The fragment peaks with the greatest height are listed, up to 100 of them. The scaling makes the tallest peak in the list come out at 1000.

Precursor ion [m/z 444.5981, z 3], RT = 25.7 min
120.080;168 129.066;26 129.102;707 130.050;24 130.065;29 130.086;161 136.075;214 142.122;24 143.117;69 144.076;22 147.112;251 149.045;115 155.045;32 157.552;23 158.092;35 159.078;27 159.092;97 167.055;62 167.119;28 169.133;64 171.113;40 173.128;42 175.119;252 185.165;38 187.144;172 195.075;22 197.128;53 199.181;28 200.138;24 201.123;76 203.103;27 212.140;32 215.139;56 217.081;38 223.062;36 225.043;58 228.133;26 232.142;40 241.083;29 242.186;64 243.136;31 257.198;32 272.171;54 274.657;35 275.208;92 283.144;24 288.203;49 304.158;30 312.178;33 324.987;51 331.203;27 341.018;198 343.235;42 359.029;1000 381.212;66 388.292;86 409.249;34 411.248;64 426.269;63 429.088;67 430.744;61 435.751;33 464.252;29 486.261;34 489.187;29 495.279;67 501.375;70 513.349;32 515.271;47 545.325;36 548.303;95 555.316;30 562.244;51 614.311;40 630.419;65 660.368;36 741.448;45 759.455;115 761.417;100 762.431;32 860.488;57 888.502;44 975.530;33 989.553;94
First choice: KTITEEELLKK, 99%
Modified residues: none | Chemical formula: C59H106N14O20 | Matched intensity: 30% | Bond coverage: 8 of 10 | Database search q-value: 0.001 | Observed mass: 1330.772 Da
Peak assignments: 129.102 -> y1-H2O, 130.086 -> y1-NH3, 147.112 -> y1, 212.140 -> b2-H2O, 257.198 -> y2-H2O, 275.208 -> y2, 343.235 -> b3, 388.292 -> y3, 426.269 -> b4-H2O, 435.751 -> y7-H2O 2+, 495.279 -> y8 2+, 501.375 -> y4, 555.316 -> b5-H2O, 630.419 -> y5, 741.448 -> y6-H2O, 759.455 -> y6, 888.502 -> y7, 989.553 -> y8

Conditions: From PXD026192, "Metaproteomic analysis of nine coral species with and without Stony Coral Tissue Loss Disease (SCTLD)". Sample details: organism: Meandrina meandrites; material: coral nubbin (tissue with skeleton). Peptides were generated by digestion with trypsin. The measurements were made on Orbitrap Fusion Lumos.